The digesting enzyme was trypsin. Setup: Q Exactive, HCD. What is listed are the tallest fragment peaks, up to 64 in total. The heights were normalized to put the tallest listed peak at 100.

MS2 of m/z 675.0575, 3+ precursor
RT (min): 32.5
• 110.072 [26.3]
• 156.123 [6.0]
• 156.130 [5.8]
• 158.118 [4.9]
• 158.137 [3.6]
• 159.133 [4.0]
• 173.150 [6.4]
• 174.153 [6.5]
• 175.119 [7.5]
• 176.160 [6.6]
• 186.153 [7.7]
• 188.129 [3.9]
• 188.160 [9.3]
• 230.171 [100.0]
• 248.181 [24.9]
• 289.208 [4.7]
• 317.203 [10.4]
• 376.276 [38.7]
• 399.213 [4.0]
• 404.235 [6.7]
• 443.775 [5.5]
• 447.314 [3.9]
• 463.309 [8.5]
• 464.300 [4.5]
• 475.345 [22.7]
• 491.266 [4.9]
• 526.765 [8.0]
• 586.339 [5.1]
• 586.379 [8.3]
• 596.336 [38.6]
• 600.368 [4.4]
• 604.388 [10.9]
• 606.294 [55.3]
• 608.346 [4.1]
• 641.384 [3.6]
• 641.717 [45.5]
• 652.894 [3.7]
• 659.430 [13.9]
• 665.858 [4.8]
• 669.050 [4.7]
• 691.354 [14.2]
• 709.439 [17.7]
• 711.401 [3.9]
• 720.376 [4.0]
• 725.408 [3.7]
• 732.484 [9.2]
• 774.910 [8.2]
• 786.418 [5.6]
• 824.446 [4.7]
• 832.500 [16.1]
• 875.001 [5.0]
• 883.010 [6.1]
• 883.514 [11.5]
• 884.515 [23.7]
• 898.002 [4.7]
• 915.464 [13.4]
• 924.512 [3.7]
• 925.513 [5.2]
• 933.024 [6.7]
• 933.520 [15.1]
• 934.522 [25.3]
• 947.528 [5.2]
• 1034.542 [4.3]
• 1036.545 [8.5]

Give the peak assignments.
376.276: y1
475.345: y2
604.388: y3
832.500: y4
947.528: y5
652.894: y6²⁺
709.439: y7²⁺
317.203: b1
404.235: b2
491.266: b3
606.294: b4
596.336: b7²⁺
774.910: b9²⁺
824.446: b10²⁺
586.379: y3-H2O
289.208: a1
669.050: parent-H2O³⁺
230.171: tag ion

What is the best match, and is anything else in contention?
[TMT6plex]-SSSDLK[TMT6plex]DK[Succinyl]EVK[TMT6plex]
Est. probability: 0.90

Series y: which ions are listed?
y1, y2, y3, y4, y5, y6 and y7.

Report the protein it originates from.
Triadin (Trdn, E9Q9K5), residues 459 to 469.

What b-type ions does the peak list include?
b1, b2, b3, b4, b7, b9 and b10.